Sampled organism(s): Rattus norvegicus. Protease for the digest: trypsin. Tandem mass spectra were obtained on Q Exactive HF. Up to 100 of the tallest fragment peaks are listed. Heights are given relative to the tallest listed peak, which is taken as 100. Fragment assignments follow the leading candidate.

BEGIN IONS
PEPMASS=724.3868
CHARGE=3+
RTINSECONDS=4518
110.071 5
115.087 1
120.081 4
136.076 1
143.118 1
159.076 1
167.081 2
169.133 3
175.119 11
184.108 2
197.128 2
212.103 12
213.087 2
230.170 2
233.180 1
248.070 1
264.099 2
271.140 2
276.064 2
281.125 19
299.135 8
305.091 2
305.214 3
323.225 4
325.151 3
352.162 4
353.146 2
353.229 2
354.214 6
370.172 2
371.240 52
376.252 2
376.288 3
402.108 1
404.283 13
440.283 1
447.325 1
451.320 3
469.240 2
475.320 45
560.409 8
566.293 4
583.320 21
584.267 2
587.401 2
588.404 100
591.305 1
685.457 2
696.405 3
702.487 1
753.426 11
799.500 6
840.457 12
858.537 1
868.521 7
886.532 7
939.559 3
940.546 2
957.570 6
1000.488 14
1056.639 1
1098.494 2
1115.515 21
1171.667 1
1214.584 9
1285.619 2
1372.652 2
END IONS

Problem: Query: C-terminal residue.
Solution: R = arginine.

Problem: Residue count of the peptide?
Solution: 18 residues long.

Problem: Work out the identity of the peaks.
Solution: 175.12 [y1 +R] | 371.24 [y3 +PV] | 583.32 [y5 +PD] | 696.41 [y6 +L] | 753.43 [y7 +G] | 840.46 [y8 +S] | 1000.49 [y9 +C(cam)] | 1115.52 [y10 +D] | 1214.58 [y11 +V] | 1285.62 [y12 +A] | 1372.65 [y13 +S] | 404.28 [b1 +(tmtpro)-V] | 475.32 [b2 +A] | 588.40 [b3 +I] | 685.46 [b4 +P] | 799.50 [b5 +N] | 886.53 [b6 +S] | 957.57 [b7 +A] | 1056.64 [b8 +V] | 1171.67 [b9 +D] | 353.23 [y3-H2O] | 354.21 [y3-NH3] | 469.24 [y4-NH3] | 566.29 [y5-NH3] | 1098.49 [y10-NH3] | 868.52 [b6-H2O] | 939.56 [b7-H2O] | 940.55 [b7-NH3] | 376.29 [a1] | 447.33 [a2] | 560.41 [a3] | 858.54 [a6] | 159.08 [internal SA] | 169.13 [internal PV-CO] | 184.11 [internal PN-CO] | 197.13 [internal PV] | 212.10 [internal PN] | 213.09 [internal PD] | 248.07 [internal C(cam)S] | 276.06 [internal DC(cam)] | 281.13 [internal PNS-H2O] | 299.14 [internal PNS] | 305.09 [internal C(cam)SG] | 370.17 [internal PNSA] | 584.27 [internal PNSAVD] | 305.21 [tag ion]

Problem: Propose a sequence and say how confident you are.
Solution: (tmtpro)-VAIPNSAVDC(cam)SGLPDPVR
How sure: confident

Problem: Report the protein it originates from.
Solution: Similar to RIKEN cDNA 9330182L06 (Predicted), isoform CRA_a (Elapor2, A6K224), residues 81 to 98.

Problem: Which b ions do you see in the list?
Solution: b1, b2, b3, b4, b5, b6, b7, b8 and b9.

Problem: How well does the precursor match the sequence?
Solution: The calculated m/z comes out at 724.3865, for an error of +0.4 ppm.